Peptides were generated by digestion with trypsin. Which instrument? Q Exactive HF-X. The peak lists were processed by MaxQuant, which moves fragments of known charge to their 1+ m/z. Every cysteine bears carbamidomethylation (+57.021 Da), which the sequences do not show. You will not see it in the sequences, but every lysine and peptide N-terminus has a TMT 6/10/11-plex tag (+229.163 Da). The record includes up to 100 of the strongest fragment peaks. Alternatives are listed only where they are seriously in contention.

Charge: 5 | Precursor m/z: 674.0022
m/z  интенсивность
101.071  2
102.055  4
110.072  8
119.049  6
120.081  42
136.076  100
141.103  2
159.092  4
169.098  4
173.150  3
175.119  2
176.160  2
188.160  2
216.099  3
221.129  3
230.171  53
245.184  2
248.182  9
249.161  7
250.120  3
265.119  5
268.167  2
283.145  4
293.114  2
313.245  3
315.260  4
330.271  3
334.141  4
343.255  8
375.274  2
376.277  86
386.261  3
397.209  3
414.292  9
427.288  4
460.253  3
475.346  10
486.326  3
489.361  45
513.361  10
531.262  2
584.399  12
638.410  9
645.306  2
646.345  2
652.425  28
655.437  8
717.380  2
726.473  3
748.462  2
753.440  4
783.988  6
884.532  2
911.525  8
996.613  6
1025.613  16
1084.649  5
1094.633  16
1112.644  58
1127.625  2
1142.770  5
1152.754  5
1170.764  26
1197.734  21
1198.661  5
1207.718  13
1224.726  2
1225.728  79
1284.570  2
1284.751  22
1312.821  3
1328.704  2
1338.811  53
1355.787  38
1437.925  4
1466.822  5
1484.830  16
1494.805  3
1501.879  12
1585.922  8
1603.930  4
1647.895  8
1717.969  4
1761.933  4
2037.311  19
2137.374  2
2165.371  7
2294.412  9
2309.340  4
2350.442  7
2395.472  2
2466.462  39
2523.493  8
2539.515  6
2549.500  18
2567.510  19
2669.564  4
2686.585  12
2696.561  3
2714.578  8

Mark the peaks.
imm. Q (101.071) | imm. E (102.055) | imm. F (120.081) | imm. Y (136.076) | internal PA-CO (141.103) | internal PA (169.098) | intact tag (230.171) | y2^2 (245.184) | internal PAV (268.167) | a1 (315.260) | b1 (343.255) | y1 (376.277) | internal PAVE (397.209) | b2 (414.292) | internal KQ (486.326) | y2 (489.361) | b3 (513.361) | b4 (584.399) | y3 (652.425) | b5 (655.437) | b6 (726.473) | b12^2 (783.988) | a8 (1142.770) | b8-H2O (1152.754) | b8 (1170.764) | b18-H2O^2 (1224.726) | b11 (1437.925) | b14 (2037.311) | a15 (2137.374) | b15 (2165.371) | b16 (2294.412) | b18 (2466.462) | a19 (2539.515) | b19-H2O (2549.500) | b19 (2567.510) | a20 (2686.585) | b20-H2O (2696.561) | b20 (2714.578)

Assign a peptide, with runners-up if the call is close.
* IAVAAASKPAVEIKQEGDTFYIK (99%)

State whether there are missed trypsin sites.
The count is 1, after K14.

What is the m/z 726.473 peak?
The signal at m/z 726.473 corresponds to b6, namely the first 6 residues (IAVAAA), charge 1+.

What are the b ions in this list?
b1, b2, b3, b4, b5, b6, b8, b11, b12, b14, b15, b16, b18, b19 and b20.